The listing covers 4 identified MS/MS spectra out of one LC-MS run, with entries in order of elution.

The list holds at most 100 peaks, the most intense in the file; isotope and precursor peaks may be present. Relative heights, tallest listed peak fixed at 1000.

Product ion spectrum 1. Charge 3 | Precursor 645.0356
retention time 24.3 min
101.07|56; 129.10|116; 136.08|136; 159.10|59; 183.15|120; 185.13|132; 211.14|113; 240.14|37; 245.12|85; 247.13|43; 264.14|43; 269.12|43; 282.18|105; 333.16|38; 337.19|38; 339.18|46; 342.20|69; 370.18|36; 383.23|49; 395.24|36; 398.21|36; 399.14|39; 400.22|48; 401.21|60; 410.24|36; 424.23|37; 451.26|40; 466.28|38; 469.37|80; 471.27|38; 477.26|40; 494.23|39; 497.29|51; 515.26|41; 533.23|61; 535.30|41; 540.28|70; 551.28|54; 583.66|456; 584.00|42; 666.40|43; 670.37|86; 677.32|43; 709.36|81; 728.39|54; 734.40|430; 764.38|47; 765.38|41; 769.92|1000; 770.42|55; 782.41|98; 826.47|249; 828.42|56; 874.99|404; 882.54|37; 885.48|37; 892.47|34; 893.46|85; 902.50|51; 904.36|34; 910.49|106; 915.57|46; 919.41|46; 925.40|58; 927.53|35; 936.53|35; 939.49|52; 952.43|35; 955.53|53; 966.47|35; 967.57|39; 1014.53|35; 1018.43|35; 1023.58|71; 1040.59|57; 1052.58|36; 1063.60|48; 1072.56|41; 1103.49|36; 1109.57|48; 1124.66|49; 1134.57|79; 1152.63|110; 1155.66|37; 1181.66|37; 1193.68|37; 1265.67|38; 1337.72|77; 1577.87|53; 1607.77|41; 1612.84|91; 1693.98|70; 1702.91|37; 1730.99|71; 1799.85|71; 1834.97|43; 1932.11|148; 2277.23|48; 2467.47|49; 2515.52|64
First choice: LAPLAGAGLELQLERRPE, 99%
Theoretical neutral mass: 1932.0793 Da | Share of listed intensity explained: 47% | Species: Homo sapiens
Annotated peaks:
ion	m/z
Q immonium	101.07
b(2)	185.13
y(2)	245.12
b(3)	282.18
y(6)^2	400.22
y(3)	401.21
y(4)-NH3	540.28
y(16)^3	583.66
y(16)^3 iso1	584.00
y(11)^2	670.37
y(13)^2	734.40
y(14)^2	769.92
y(14)^2 iso1	770.42
y(6)-NH3	782.41
y(15)^2	826.47
y(16)^2	874.99
y(17)^2	910.49
y(8)-NH3	1023.58
y(8)	1040.59
y(10)-NH3	1265.67
y(16)-H2O	1730.99

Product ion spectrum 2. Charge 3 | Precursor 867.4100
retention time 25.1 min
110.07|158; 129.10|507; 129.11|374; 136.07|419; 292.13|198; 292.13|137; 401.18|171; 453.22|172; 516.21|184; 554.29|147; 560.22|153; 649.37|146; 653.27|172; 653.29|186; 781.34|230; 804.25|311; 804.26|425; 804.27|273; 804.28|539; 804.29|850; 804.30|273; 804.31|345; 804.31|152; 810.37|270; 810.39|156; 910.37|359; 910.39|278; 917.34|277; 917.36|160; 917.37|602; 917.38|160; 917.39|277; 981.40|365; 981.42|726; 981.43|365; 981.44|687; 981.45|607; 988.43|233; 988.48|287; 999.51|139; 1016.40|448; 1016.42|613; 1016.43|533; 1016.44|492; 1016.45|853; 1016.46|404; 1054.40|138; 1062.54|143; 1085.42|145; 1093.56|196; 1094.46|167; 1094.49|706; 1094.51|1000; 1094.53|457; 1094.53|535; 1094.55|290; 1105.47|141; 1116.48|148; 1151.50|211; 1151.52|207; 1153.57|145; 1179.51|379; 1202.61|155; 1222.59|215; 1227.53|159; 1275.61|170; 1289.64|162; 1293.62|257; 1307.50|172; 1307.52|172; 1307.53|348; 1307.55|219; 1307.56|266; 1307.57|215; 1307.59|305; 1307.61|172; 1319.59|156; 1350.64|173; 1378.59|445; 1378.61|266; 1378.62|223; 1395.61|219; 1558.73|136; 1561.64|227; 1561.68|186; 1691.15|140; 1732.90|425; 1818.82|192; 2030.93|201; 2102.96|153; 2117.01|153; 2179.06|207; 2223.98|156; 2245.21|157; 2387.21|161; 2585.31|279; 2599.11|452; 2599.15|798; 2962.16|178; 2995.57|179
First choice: [+42.0106]-MDDREDLVYQAKLAEQAERYD, 99%
Theoretical neutral mass: 2599.1860 Da | Share of listed intensity explained: 25% | Species: Homo sapiens
Annotated peaks:
ion	m/z
Y immonium	136.07
internal-DRE	401.18
y(3)	453.22
b(4)	560.22
y(5)	653.29
y(6)	781.34
b(6)	804.29
b(13)^2	810.39
y(7)	910.39
b(7)	917.37
y(8)	981.43
a(8)	988.43
b(8)	1016.44
y(9)	1094.51
a(9)	1151.50
b(9)	1179.51
y(10)	1222.59
y(11)	1293.62
b(10)	1307.56
b(11)	1378.59
y(18)-H2O	2179.06

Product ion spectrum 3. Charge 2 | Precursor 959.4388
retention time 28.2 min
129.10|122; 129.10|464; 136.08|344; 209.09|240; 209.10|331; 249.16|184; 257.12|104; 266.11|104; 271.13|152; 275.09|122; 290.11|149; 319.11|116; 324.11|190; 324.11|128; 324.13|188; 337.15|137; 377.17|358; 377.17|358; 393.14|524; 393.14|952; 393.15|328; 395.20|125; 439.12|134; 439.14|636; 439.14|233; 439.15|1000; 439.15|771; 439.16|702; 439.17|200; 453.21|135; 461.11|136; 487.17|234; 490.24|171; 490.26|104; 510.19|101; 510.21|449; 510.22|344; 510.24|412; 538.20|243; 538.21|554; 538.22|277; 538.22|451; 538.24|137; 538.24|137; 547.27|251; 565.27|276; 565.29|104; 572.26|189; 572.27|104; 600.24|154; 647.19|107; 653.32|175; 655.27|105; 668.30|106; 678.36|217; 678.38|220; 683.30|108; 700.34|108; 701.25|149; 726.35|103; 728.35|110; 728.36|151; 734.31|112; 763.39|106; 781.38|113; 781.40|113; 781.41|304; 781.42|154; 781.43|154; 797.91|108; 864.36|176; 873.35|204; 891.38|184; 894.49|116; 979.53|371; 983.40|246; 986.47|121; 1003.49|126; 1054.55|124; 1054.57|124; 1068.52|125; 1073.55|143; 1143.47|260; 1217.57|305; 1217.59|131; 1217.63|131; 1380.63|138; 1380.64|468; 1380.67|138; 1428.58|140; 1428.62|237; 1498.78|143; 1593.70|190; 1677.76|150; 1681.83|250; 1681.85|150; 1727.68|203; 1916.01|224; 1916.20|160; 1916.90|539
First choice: [-17.0265]-QPDDVYYCGIKYIKDD, 99%
Theoretical neutral mass: 1916.8502 Da | Share of listed intensity explained: 19% | Species: Homo sapiens
Annotated peaks:
ion	m/z
b(2)	209.10
b(3)	324.11
y(3)	377.17
b(4)	439.15
y(4)	490.24
a(5)	510.22
b(5)	538.22
y(5)	653.32
y(6)-H2O	763.39
y(6)	781.41
b(7)	864.36
y(7)	894.49
y(9)	1054.55
y(10)	1217.59
y(11)	1380.64
b(12)	1428.62

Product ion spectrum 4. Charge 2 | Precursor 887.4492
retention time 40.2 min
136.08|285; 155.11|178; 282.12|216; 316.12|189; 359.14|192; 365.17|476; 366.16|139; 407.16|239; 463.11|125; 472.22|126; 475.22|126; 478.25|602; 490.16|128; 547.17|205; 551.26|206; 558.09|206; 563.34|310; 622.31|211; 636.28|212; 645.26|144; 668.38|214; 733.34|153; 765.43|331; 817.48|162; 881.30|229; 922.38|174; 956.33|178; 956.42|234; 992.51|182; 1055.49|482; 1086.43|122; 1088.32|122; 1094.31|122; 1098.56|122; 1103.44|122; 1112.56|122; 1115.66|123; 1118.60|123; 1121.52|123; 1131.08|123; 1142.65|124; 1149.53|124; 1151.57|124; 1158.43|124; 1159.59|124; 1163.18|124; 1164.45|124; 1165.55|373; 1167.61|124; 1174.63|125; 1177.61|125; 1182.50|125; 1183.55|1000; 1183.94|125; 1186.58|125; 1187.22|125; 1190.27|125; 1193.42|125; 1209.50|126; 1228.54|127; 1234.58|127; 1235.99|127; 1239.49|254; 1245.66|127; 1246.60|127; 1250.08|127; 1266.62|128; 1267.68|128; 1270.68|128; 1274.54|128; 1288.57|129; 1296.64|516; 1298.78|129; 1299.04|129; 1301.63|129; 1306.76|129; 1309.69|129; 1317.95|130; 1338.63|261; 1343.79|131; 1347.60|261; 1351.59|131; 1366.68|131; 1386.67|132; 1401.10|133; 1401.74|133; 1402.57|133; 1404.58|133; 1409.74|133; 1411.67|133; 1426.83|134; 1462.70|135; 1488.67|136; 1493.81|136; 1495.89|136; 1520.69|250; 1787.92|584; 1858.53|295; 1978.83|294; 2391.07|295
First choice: [-17.0265]-QPGVLIQVYEGERAMT, 90%
Theoretical neutral mass: 1772.8767 Da | Share of listed intensity explained: 23%
Annotated peaks:
ion	m/z
internal-EGE	316.12
b(4)	365.17
internal-EGER	472.22
y(4)	478.25
y(8)	956.42
y(9)	1055.49
y(10)-H2O	1165.55
b(11)	1167.61
y(10)	1183.55
b(12)	1296.64
y(12)	1409.74

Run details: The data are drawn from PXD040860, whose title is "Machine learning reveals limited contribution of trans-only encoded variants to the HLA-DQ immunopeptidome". Derived from Homo sapiens. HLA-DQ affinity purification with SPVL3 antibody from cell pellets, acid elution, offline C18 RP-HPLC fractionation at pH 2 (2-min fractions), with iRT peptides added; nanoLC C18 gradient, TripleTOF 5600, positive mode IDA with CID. Recorded for this sample: run type: fraction series; strain: IHW09013; material: HLA-homozygous B lymphoblastoid cells; medium: RPMI with 15% fetal bovine serum and sodium pyruvate; extract: HLA-DQ-bound peptides (SPVL3 antibody affinity eluate); fraction: RP-HPLC fraction 23. Sample preparation did not include digestion with a protease. The mass spectrometer was TripleTOF 5600.